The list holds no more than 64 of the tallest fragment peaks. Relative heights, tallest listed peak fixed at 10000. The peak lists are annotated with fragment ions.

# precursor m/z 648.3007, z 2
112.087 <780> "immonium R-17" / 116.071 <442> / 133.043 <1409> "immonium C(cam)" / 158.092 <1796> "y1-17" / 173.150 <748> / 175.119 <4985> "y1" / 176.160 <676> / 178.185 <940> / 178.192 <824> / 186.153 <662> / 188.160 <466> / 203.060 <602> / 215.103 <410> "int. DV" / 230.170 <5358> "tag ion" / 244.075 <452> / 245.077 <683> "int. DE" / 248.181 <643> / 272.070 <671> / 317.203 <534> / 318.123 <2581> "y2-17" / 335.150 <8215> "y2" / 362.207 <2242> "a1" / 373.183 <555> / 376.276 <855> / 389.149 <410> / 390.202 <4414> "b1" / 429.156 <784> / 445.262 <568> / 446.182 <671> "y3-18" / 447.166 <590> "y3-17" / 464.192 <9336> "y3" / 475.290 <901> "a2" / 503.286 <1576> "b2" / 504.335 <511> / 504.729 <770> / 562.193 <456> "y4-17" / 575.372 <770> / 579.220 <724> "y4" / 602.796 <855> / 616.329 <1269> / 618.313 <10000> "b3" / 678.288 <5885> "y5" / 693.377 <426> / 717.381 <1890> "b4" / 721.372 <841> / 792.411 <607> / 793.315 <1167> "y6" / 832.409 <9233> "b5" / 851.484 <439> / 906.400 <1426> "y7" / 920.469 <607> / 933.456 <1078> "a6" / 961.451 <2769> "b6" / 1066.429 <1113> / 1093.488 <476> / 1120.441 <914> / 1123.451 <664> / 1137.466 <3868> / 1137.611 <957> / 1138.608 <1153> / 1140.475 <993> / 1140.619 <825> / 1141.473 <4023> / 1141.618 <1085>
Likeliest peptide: (+229.16)-C(+57.02)IDVDEC(+57.02)R, probability 50%; alternatively (+229.16)-C(+57.02)LDVDEC(+57.02)R, probability 50%
The sequence fits with Ile and with Leu.
Measured neutral mass: 1294.587 Da

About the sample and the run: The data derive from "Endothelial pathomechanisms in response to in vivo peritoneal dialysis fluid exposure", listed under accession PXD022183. Organism of origin: Homo sapiens. Digestion: trypsin. Mass spectrometer: Q Exactive. Fragmentation method: HCD.